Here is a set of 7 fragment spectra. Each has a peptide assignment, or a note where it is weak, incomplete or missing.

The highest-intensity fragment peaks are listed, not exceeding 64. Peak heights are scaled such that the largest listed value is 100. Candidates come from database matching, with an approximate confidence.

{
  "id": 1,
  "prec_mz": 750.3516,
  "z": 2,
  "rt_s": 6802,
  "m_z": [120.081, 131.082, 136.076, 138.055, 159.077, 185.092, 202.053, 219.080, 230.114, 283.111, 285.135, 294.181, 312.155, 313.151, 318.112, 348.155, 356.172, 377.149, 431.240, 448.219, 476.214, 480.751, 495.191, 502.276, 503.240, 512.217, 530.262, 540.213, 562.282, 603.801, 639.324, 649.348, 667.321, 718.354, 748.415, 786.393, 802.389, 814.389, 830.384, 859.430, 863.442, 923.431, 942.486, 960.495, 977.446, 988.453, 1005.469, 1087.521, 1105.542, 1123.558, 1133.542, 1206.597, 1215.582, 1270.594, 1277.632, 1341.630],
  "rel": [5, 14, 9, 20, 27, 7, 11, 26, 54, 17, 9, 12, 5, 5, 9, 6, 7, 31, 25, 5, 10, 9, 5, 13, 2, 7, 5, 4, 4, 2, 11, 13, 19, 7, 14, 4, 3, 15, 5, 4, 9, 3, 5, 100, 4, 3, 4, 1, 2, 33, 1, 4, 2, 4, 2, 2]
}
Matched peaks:
mz,ion
294.181,y2
431.240,y3
502.276,y4
649.348,y5
748.415,y6
863.442,y7
960.495,y8
480.751,y8++
1123.558,y9
562.282,y9++
1270.594,y10
1341.630,y11
159.077,b2
230.114,b3
377.149,b4
540.213,b5
942.486,y8-H2O
1105.542,y9-H2O
1206.597,y10-CH4SO
1277.632,y11-CH4SO
313.151,b4-CH4SO
476.214,b5-CH4SO
1005.469,b10-CH4SO
131.082,a2
512.217,a5
718.354,parent-CH4SO++
219.080,AM(+15.99) internal
285.135,HF internal
312.155,PDV internal
356.172,FAH internal
503.240,FAHF internal
530.262,PDVFA internal
667.321,PDVFAH internal
120.081,imm. F
136.076,imm. Y
Match: SAAM(+15.99)YPDVFAHFK
How sure: 99%
Calculated monoisotopic mass: 1498.6915 Da; Bonds covered: 10 of 12; Precursor neutral mass: 1498.689 Da; Termini: one end was not made by the enzyme

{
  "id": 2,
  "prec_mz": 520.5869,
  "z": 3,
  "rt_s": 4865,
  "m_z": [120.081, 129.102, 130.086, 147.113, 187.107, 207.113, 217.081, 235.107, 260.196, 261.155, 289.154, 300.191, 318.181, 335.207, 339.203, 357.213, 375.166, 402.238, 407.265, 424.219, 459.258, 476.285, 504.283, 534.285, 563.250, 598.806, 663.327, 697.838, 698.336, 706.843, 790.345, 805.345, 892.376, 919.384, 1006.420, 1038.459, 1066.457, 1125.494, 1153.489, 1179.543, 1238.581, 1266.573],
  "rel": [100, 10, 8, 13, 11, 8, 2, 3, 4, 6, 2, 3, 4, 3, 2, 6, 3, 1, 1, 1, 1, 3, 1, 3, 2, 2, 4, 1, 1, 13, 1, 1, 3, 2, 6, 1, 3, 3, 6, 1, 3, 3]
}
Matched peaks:
mz,ion
147.113,y1
260.196,y2
407.265,y3
534.285,y8++
598.806,y9++
663.327,y10++
706.843,y11++
235.107,b2
1038.459,b8
1153.489,b9
129.102,y1-H2O
130.086,y1-NH3
504.283,y4-H2O
697.838,y11-H2O++
698.336,y11-NH3++
207.113,a2
1125.494,a9
217.081,SE internal
120.081,imm. F
Match: FSEEQRFNN(+0.98)FLK
How sure: 65%
Not ruled out: FSEEQRFN(+0.98)NFLK - 25%
Positional isomers that this scan does not fully resolve.
Precursor neutral mass: 1558.739 Da

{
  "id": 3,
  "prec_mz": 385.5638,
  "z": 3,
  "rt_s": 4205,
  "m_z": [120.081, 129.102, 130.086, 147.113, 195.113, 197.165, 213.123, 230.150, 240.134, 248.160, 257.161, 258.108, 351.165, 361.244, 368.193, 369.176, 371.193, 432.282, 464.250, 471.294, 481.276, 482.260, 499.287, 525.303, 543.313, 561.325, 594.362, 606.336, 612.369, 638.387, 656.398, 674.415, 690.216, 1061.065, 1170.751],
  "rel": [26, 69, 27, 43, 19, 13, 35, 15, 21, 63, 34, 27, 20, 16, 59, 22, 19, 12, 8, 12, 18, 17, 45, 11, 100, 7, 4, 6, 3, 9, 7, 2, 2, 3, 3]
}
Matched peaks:
mz,ion
147.113,y1
248.160,y2
361.244,y3
432.282,y4
543.313,y5
656.398,y6
257.161,b2
499.287,b4
612.369,b5
129.102,y1-H2O
130.086,y1-NH3
230.150,y2-H2O
525.303,y5-H2O
638.387,y6-H2O
240.134,b2-NH3
120.081,b2-H2O++
368.193,b3-H2O
369.176,b3-NH3
481.276,b4-H2O
482.260,b4-NH3
594.362,b5-H2O
471.294,a4
258.108,QE internal
371.193,QEL internal
Match: KQELLE(-18.01)ALTK
How sure: 90%
Calculated monoisotopic mass: 1153.6707 Da; Bonds covered: 7 of 9; Precursor neutral mass: 1153.670 Da

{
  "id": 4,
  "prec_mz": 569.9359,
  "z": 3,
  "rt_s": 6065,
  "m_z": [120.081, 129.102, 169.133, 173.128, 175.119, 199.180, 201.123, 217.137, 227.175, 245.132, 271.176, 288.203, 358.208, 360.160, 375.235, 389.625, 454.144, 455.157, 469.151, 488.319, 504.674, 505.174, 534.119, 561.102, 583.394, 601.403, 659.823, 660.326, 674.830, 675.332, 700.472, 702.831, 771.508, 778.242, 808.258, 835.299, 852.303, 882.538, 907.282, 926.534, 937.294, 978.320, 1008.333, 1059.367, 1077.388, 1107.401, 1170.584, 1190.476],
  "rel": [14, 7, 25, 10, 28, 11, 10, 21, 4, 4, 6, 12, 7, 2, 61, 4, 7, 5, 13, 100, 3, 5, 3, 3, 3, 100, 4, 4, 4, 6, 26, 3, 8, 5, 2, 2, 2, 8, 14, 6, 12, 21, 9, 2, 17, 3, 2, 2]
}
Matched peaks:
mz,ion
175.119,y1
288.203,y2
375.235,y3
488.319,y4
601.403,y5
700.472,y6
771.508,y7
674.830,y12++
245.132,b2
360.160,b3
937.294,b8
1008.333,b9
1107.401,b10
271.176,y2-NH3
358.208,y3-NH3
583.394,y5-H2O
217.137,a2
173.128,LS-CO internal
199.180,LL-CO internal
201.123,LS internal
227.175,LL internal
675.332,y12++ isotope
Match: LMDPPSNEAVLLSIR + an iron(III) ion in place of three protons (+52.911 Da) (site open)
How sure: 90%
Precursor neutral mass: 1706.786 Da

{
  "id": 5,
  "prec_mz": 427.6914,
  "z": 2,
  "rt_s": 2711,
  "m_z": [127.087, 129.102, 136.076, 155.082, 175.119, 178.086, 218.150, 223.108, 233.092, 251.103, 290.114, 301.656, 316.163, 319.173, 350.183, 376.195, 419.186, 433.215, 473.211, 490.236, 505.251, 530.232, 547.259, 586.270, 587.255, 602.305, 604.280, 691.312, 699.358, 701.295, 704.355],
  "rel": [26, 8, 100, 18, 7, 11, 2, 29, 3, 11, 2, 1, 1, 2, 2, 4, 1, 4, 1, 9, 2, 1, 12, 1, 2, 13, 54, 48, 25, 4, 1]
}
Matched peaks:
mz,ion
175.119,y1
319.173,y3
376.195,y4
433.215,y5
490.236,y6
547.259,y7
604.280,y8
691.312,y9
251.103,b2
473.211,y6-NH3
530.232,y7-NH3
586.270,y8-H2O
587.255,y8-NH3
233.092,b2-H2O
290.114,b3-H2O
223.108,a2
136.076,imm. Y
Match: YSGGGGGGSR
How sure: 99%
Calculated monoisotopic mass: 853.3678 Da; Bonds covered: 8 of 9; Precursor neutral mass: 853.368 Da; Termini: one end was not made by the enzyme

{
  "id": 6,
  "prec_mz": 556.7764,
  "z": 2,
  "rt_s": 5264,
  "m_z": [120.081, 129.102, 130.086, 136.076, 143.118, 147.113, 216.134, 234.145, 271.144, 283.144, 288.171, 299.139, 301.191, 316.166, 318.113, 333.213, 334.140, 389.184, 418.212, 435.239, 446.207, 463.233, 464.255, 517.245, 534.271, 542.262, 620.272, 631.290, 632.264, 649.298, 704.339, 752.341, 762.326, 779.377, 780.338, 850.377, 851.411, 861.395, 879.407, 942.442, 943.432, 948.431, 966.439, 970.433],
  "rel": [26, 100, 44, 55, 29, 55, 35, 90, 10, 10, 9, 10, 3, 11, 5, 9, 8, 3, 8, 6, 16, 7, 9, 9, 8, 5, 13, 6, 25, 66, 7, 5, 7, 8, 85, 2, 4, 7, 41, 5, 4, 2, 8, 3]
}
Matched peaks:
mz,ion
147.113,y1
234.145,y2
333.213,y3
464.255,y4
779.377,y7
942.442,y8
649.298,b6
780.338,b7
879.407,b8
966.439,b9
129.102,y1-H2O
130.086,y1-NH3
216.134,y2-H2O
316.166,b3-H2O
463.233,b4-H2O
534.271,b5-H2O
631.290,b6-H2O
762.326,b7-H2O
861.395,b8-H2O
948.431,b9-H2O
143.118,a2
752.341,a7
851.411,a8
120.081,imm. F
136.076,imm. Y
Match: GIYFAD(-18.01)MVSK
How sure: 35%
Precursor neutral mass: 1111.538 Da

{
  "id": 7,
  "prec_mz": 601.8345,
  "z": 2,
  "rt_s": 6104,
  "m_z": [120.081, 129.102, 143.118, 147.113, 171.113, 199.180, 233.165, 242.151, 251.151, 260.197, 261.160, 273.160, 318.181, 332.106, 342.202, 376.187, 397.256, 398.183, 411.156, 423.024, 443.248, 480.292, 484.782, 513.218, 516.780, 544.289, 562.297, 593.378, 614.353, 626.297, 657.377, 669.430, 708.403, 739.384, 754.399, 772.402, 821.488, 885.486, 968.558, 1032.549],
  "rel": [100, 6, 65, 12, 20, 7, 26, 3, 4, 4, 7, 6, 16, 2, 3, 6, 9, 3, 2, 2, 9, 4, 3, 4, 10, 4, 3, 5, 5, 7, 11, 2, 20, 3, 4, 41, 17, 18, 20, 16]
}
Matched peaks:
mz,ion
147.113,y1
260.197,y2
397.256,y3
544.289,y4
657.377,y5
772.402,y6
885.486,y7
443.248,y7++
1032.549,y8
516.780,y8++
171.113,b2
318.181,b3
129.102,y1-H2O
480.292,y4-CH4SO
593.378,y5-CH4SO
708.403,y6-CH4SO
754.399,y6-H2O
821.488,y7-CH4SO
968.558,y8-CH4SO
484.782,y8-CH4SO++
143.118,a2
233.165,IF-CO internal
251.151,HL internal
261.160,IF internal
342.202,LDL internal
376.187,FLD internal
398.183,LM(+15.99)H internal
120.081,imm. F
Match: GIFLDLM(+15.99)HLK
How sure: 99%
Calculated monoisotopic mass: 1201.6529 Da; Bonds covered: 8 of 9; Precursor neutral mass: 1201.654 Da; Termini: one end was not made by the enzyme

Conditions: Organism of origin: Homo sapiens. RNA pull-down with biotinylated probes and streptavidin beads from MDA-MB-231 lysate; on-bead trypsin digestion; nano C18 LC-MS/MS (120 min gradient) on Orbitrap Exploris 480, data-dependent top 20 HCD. Sample details: strain: MDA-MB-231; material: cell lysate; extract: RNA pull-down with biotinylated antisense probe, on-bead tryptic digest. Protein digestion was performed with trypsin. Acquired on Orbitrap Exploris 480 with HCD.